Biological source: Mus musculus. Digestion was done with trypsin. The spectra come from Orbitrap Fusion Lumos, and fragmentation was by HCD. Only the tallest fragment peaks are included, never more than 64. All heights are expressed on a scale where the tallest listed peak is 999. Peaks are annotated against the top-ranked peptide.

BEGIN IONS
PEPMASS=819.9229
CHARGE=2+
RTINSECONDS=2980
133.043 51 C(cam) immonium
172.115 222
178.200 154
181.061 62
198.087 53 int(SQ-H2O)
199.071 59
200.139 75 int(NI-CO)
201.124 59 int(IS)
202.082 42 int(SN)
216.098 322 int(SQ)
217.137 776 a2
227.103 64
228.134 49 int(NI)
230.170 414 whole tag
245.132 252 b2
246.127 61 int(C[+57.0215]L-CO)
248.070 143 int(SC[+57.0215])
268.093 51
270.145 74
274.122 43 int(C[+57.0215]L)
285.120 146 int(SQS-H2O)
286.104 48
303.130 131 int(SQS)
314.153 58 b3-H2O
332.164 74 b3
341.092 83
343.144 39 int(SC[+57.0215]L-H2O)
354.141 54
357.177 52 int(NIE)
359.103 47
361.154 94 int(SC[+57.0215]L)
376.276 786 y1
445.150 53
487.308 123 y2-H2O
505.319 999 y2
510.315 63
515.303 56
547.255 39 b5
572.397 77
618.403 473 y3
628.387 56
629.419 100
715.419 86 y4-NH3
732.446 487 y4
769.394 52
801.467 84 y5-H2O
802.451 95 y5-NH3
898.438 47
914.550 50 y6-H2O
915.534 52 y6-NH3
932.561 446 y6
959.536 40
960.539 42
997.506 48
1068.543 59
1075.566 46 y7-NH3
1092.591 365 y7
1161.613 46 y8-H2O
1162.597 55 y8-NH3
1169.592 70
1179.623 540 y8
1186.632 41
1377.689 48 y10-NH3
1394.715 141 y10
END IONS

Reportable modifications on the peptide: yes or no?
Yes, the following: carbamidomethylation on C6 and a TMT 6/10/11-plex tag on K12.

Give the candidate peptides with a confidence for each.
1. MISQSC[+57.0215]LSNIEK[+229.1629] (confidence 0.99)

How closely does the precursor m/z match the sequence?
Since the calculated m/z is 819.9233, the error works out to -0.4 ppm.

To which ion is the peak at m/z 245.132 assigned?
m/z 245.132, ion b2, the first 2 residues (MI), charge 1+.

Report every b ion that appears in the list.
b2, b3 and b5.